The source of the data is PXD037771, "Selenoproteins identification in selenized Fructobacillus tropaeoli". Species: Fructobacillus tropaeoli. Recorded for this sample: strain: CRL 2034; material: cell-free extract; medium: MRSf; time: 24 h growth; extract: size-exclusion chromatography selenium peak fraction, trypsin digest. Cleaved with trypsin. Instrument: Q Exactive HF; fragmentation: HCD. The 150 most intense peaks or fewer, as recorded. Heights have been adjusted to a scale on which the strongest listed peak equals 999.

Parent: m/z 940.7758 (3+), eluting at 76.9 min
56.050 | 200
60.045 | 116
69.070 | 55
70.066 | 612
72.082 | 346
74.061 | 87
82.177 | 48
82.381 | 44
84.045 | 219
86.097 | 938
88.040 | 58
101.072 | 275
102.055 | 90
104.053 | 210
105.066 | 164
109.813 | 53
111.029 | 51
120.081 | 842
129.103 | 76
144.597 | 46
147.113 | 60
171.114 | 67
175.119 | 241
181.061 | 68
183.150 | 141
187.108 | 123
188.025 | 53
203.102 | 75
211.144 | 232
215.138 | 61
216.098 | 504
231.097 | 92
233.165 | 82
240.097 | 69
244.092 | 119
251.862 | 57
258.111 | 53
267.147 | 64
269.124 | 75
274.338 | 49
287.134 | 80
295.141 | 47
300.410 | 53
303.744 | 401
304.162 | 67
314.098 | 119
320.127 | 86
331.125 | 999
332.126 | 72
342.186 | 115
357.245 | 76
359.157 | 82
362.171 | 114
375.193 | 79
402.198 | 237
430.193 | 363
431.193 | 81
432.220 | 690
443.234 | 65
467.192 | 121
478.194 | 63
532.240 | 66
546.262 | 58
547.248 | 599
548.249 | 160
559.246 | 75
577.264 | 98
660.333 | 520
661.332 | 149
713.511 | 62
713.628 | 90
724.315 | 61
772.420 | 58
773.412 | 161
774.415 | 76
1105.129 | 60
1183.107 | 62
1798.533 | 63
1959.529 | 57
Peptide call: SQDVFFGDFPLMTEQGTFIIN(deam)GAER
Confidence in the match: very likely
Elemental formula: C127H186N30O41S
Calculated monoisotopic mass: 2819.3112 Da
Mass error: -2.0 ppm
Matched intensity: 79%
Protein match: DNA-directed RNA polymerase subunit beta (rpoB, A0A3F3HHE0)
Protein positions: 108-132
Observed mass: 2819.306 Da
Residues the ladder does not order: S1-Q2, F6-F18, G22-A23
Matched peaks: 60.045 -> a1; 70.066 -> immonium P; 72.082 -> immonium V; 74.061 -> immonium T; 84.045 -> immonium E-H2O; 86.097 -> immonium L/I; 88.040 -> immonium D; 101.072 -> immonium Q; 102.055 -> immonium E; 104.053 -> immonium M; 120.081 -> immonium F; 175.119 -> y1; 183.150 -> internal-PL-CO; 203.102 -> internal-TE-CO; 211.144 -> internal-PL; 216.098 -> b2; 231.097 -> internal-TE; 240.097 -> internal-EQ-H2O; 244.092 -> internal-QD; 258.111 -> internal-EQ; 287.134 -> y2-NH3; 304.162 -> y2; 314.098 -> b3-NH3; 320.127 -> internal-FGD; 331.125 -> b3; 332.126 -> b3 M+1; 342.186 -> internal-PLM; 359.157 -> internal-TEQ; 362.171 -> internal-DVF; 402.198 -> a4; 430.193 -> b4; 431.193 -> b4 M+1; 432.220 -> y4; 443.234 -> internal-PLMT; 467.192 -> internal-FFGD; 547.248 -> y5; 548.249 -> y5 M+1; 559.246 -> b5-H2O; 577.264 -> b5; 660.333 -> y6; 661.332 -> y6 M+1; 773.412 -> y7; 774.415 -> y7 M+1